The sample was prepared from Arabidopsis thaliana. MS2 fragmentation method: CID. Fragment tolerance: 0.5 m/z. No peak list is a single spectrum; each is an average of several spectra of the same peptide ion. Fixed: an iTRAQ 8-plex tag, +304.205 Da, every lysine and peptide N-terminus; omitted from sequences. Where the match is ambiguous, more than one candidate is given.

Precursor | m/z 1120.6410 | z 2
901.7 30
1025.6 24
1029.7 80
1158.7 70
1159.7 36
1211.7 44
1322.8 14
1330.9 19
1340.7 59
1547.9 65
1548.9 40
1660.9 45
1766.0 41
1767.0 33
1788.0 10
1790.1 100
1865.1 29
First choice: AVIAQLEEGNAFLEK
Confidence in the match: 99%
PTMs: only the fixed ones; Theoretical neutral mass: 2239.2674 Da; Matched intensity: 92%; From protein: Glutathione S-transferase U17 (GSTU17, Q9FUS8)
Fragment matches:
1025.6 y6
1211.7 y8
1340.7 y9
1766.0 y13
1865.1 y14
1029.7 b7
1158.7 b8
1547.9 b12
1660.9 b13
1790.1 b14
1322.8 y9-H2O
1159.7 b8 isotope
1548.9 b12 isotope
1767.0 y13 isotope